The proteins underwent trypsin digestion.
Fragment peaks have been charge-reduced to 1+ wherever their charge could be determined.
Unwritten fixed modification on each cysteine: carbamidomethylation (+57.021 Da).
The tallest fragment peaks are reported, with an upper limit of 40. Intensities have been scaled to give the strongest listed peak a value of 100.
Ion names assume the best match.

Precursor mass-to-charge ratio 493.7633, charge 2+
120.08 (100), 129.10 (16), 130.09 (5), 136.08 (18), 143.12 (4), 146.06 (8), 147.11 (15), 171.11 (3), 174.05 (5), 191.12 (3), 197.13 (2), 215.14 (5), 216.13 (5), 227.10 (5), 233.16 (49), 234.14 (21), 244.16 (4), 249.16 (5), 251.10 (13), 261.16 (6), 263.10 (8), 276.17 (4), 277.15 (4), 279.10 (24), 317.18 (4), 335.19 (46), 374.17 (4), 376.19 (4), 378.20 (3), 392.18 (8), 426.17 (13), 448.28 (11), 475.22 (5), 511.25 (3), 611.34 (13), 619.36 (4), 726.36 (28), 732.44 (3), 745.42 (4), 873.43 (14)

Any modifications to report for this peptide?
No reportable modification.

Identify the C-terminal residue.
K = lysine.

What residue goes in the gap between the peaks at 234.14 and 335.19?
Measured gap 101.05 versus residue mass 101.05: a match to threonine (T).

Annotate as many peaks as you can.
147.11: y(1) +K
234.14: y(2) +S
335.19: y(3) +T
448.28: y(4) +I
611.34: y(5) +Y
726.36: y(6) +D
873.43: y(7) +F
261.16: b(2) +LF
376.19: b(3) +D
129.10: y(1)-H2O
130.09: y(1)-NH3
216.13: y(2)-H2O
317.18: y(3)-H2O
233.16: a(2)
197.13: int. IT-H2O
215.14: int. IT
249.16: int. YI-CO
251.10: int. DY-CO
263.10: int. FD
277.15: int. YI
279.10: int. DY
378.20: int. YIT
392.18: int. DYI
426.17: int. FDY
120.08: F immonium
136.08: Y immonium

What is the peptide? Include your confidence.
LFDYITSK
Reliability: secure
Alternatives: none found

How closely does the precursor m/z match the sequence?
m/z (calc) = 493.7633; error = 0.0 ppm.

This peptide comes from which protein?
FACT complex subunit SSRP1 (LOC118281790, A0A9R0E2R5, Spodoptera frugiperda), residues 415 to 422 (not unique: other genes encoding it, 2).

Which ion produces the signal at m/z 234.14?
It is y(2) at m/z 234.14: the last 2 residues (SK), charge 1+.